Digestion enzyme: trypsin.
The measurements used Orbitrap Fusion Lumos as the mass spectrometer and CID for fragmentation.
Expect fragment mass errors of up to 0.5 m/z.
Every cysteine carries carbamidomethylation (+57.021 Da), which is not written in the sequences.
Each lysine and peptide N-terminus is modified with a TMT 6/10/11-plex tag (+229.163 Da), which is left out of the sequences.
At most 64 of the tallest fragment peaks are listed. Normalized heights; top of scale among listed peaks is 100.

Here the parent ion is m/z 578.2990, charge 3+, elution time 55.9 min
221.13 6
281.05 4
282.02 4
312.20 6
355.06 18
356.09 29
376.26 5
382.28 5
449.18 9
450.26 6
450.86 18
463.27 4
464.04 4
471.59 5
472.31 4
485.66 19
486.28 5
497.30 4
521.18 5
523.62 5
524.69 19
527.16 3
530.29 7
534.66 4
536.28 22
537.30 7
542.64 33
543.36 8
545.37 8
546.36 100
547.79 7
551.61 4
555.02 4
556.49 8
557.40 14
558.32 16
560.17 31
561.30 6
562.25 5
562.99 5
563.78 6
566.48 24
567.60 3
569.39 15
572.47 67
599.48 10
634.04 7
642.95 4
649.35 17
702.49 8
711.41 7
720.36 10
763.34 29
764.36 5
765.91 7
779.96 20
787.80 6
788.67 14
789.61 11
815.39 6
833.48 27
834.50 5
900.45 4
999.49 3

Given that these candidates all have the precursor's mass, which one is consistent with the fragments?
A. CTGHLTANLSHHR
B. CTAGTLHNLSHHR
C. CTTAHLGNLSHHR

CTAGTLHNLSHHR, labeled B.

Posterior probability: 99%
Fragment annotation:
312.20: y2
382.28: y6++
449.18: y3
450.86: y7++
463.27: a2
485.66: b7++
536.28: y4
537.30: y4 M+1
542.64: b8++
572.47: precursor-H2O+++
599.48: b9++
642.95: b10++
649.35: y5
702.49: b11-H2O++ or b5-H2O
711.41: b11++
720.36: b5
763.34: y6
764.36: y6 M+1
779.96: b12++
815.39: b6-H2O
833.48: b6
834.50: b6 M+1
900.45: y7